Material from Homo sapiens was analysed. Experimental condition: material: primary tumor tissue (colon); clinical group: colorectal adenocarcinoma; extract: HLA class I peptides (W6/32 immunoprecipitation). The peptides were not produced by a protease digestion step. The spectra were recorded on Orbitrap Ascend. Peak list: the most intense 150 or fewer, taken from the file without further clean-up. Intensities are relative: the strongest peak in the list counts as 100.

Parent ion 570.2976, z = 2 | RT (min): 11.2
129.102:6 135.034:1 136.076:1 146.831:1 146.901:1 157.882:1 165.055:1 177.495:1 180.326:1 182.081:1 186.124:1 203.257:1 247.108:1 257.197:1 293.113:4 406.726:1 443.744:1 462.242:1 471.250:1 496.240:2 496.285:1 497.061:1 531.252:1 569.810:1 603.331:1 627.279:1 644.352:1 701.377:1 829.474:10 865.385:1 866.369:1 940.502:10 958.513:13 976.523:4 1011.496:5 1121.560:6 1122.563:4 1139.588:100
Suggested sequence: KKQQMGKEY
Conf.: confident, 99%
Molecular formula: C49H82N14O15S
Monoisotopic mass: 1138.5805 Da
Protein: 14-3-3 protein beta/alpha (YWHAB, P31946)
Organism: Homo sapiens
Fragment matches: 182.081 = y1 +Y; 496.240 = y4 +GKE; 627.279 = y5 +M; 1011.496 = y8 +KQQ; 257.197 = b2 +KK; 644.352 = b5 +QQM; 701.377 = b6 +G; 829.474 = b7 +K; 958.513 = b8 +E; 293.113 = y2-H2O; 865.385 = y7-H2O; 866.369 = y7-NH3; 496.285 = b4-NH3; 406.726 = b7-NH3++; 940.502 = b8-H2O; 471.250 = b8-NH3++; 1139.588 = precursor; 136.076 = Y immonium